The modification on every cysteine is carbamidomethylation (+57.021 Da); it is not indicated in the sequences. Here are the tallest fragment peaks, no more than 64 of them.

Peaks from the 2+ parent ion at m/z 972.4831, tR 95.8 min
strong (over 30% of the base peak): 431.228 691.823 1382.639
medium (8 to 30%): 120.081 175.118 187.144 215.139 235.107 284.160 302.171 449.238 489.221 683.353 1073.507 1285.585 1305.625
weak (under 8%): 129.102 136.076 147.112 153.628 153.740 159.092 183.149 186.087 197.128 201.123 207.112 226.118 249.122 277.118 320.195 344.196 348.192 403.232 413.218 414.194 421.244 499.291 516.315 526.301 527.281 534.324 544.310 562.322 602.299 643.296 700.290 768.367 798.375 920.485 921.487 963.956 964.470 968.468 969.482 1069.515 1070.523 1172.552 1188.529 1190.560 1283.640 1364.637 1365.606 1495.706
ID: TISFIPPDGAFDLMTYR 99%
Modifications: none; Formula: C90H134N20O26S; Mass error: +0.9 ppm; Bond coverage: 10 of 16; Precursor neutral mass: 1942.952 Da; Stretches of unproven order: T1-I2, G9-F11, L13-Y16
Fragment assignments:
immonium F	120.081
immonium Y	136.076
y1	175.118
a2	187.144
b2-H2O	197.128
int. IS	201.123
int. SF-CO	207.112
b2	215.139
int. SF	235.107
b3-H2O	284.160
b3	302.171
int. ISF	348.192
a4	421.244
b4-H2O	431.228
b4	449.238
a5	534.324
b5-H2O	544.310
b5	562.322
y11++	643.296
y5	683.353
y12++	691.823
y6	798.375
y9	1073.507
y10	1188.529
y11	1285.585
y12-H2O	1364.637
y12-NH3	1365.606
y12	1382.639

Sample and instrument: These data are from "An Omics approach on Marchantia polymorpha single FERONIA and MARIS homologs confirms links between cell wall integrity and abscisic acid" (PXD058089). Source species: Marchantia polymorpha. The study compares Marchantia polymorpha knock-down mutants of the FERONIA homolog (Mpfer-1) and the MARIS homolog (Mpmri-1) with wild-type Tak-1 and Tak-2 by transcriptomics and proteomics. It asks how these cell wall integrity components regulate defense and abscisic acid responses. Protein digestion was performed with trypsin. Measured on Q Exactive Plus (HCD).